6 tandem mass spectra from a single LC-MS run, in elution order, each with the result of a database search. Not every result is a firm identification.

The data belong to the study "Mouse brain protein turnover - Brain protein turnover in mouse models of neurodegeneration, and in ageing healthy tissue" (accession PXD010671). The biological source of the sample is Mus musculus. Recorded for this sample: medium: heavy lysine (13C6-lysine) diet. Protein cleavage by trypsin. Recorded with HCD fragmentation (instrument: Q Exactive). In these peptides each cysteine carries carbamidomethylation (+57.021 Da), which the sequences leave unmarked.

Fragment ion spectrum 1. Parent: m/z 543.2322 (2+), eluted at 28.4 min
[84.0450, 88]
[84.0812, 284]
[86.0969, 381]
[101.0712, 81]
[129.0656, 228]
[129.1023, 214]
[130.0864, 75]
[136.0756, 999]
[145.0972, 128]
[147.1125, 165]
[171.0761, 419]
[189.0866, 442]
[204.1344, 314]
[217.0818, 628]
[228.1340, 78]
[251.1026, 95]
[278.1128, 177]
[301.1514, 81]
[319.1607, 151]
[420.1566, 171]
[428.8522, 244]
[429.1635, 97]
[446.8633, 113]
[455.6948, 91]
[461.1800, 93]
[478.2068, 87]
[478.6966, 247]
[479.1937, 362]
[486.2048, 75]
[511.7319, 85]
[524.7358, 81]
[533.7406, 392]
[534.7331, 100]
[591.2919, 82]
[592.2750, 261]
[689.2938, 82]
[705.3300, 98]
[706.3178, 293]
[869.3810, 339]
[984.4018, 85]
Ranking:
1. TDYNLCN(deam)GK (99%)
Peak identities: 147.1125 -> y1, 204.1344 -> y2, 319.1607 -> y3, 479.1937 -> y4, 592.2750 -> y5, 706.3178 -> y6, 869.3810 -> y7, 984.4018 -> y8, 217.0818 -> b2, 129.1023 -> y1-H2O, 130.0864 -> y1-NH3, 301.1514 -> y3-H2O, 461.1800 -> y4-H2O, 689.2938 -> y6-NH3, 189.0866 -> a2, 228.1340 -> int NL, 278.1128 -> int YN, 84.0812 -> imm. K-NH3, 86.0969 -> imm. L/I, 136.0756 -> imm. Y

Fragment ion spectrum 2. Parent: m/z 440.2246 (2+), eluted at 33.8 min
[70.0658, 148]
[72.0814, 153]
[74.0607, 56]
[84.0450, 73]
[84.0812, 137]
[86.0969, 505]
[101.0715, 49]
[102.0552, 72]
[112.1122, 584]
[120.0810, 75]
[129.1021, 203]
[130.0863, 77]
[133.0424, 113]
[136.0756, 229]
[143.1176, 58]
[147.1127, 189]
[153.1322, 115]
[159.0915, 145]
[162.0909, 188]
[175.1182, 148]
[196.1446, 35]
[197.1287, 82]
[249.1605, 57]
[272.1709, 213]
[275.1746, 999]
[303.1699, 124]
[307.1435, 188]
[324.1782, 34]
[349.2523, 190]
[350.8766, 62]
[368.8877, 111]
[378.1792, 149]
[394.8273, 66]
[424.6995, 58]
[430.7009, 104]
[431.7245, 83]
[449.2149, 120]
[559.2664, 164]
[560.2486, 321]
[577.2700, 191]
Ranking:
1. (+26)-YIQAACK (80%)
2. something unlisted (20%)
Peak identities: 147.1127 -> y1, 307.1435 -> y2, 378.1792 -> y3, 449.2149 -> y4, 577.2700 -> y5, 303.1699 -> b2, 129.1021 -> y1-H2O, 130.0863 -> y1-NH3, 560.2486 -> y5-NH3, 162.0909 -> a1, 275.1746 -> a2, 84.0450 -> imm. Q-NH3, 84.0812 -> imm. K-NH3, 86.0969 -> imm. L/I, 101.0715 -> imm. Q, 133.0424 -> imm. C(cam), 136.0756 -> imm. Y

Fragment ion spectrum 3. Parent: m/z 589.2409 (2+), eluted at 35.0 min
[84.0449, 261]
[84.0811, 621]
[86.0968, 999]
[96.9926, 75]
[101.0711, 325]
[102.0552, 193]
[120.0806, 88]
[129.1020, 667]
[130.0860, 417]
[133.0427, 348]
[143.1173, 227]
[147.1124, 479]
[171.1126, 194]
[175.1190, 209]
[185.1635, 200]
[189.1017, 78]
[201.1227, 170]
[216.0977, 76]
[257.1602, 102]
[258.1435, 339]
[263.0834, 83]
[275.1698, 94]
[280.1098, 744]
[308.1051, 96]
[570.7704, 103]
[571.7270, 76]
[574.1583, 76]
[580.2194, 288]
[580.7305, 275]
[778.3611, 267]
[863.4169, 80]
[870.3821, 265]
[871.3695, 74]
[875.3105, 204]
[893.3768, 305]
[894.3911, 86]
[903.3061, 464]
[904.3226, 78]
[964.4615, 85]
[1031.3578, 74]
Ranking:
1. CFEDSLEQK with a sodium ion in place of a proton (+21.982 Da) (unlocalised) (90%)
Peak identities: 147.1124 -> y1, 275.1698 -> y2, 870.3821 -> y7, 308.1051 -> b2, 574.1583 -> b4, 903.3061 -> b7, 1031.3578 -> b8, 129.1020 -> y1-H2O, 130.0860 -> y1-NH3, 257.1602 -> y2-H2O, 258.1435 -> y2-NH3, 133.0427 -> a1, 280.1098 -> a2, 580.7305 -> prec-NH3++, 201.1227 -> int SL, 84.0449 -> imm. E-H2O, 84.0811 -> imm. K-NH3, 86.0968 -> imm. L/I, 101.0711 -> imm. Q, 102.0552 -> imm. E, 120.0806 -> imm. F

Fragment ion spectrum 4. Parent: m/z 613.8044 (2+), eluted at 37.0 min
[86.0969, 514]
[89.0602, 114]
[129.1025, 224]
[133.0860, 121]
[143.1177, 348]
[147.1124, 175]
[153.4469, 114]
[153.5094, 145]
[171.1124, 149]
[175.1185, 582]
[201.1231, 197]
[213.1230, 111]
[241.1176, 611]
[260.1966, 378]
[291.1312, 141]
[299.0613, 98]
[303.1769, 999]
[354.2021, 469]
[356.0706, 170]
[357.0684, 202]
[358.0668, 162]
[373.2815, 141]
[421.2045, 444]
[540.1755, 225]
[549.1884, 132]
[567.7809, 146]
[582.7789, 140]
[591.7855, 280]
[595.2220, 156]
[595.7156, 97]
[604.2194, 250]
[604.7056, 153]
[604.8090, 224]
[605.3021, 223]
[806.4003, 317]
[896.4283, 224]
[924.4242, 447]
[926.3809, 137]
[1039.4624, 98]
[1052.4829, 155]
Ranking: unidentified

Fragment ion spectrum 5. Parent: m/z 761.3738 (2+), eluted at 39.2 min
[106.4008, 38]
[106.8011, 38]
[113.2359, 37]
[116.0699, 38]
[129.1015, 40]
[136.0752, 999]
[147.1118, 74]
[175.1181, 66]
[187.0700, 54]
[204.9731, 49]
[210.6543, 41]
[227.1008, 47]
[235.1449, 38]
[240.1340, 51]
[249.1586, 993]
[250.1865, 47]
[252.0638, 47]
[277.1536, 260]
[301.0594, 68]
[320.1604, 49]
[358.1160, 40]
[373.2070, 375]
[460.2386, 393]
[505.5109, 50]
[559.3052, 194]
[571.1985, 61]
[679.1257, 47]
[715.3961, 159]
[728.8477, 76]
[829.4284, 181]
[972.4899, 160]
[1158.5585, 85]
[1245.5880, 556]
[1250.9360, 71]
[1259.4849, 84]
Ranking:
1. YLSGEE(me)NGVVSPEK (90%)
Peak identities: 147.1118 -> y1, 373.2070 -> y3, 460.2386 -> y4, 559.3052 -> y5, 715.3961 -> y7, 829.4284 -> y8, 972.4899 -> y9, 1158.5585 -> y11, 1245.5880 -> y12, 277.1536 -> b2, 129.1015 -> y1-H2O, 249.1586 -> a2, 187.0700 -> int GE, 227.1008 -> int PE, 136.0752 -> imm. Y

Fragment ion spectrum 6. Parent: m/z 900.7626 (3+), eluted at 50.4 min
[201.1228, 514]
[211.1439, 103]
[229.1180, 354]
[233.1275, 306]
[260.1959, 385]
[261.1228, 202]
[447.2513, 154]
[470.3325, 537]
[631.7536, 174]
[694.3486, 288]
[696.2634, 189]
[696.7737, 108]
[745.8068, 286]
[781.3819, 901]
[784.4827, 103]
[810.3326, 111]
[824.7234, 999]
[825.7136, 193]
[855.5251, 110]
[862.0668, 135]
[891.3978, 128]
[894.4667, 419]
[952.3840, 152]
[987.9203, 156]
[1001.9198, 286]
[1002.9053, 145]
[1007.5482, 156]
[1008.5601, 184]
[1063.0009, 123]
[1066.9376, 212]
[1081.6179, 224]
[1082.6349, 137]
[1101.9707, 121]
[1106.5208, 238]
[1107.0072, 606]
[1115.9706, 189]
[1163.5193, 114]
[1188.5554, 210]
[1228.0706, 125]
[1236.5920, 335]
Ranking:
1. VEPYSSTAQVQFDEPEATGGVPILK + a calcium ion in place of two protons (+37.947 Da) (site open) (40%)
2. something unlisted (60%)
Peak identities: 260.1959 -> y2, 470.3325 -> y4, 784.4827 -> y8, 855.5251 -> y9, 1081.6179 -> y11, 1063.0009 -> y20++, 1106.5208 -> y21++, 1236.5920 -> y23++, 824.7234 -> y23+++, 229.1180 -> b2, 1228.0706 -> y23-NH3++, 201.1228 -> a2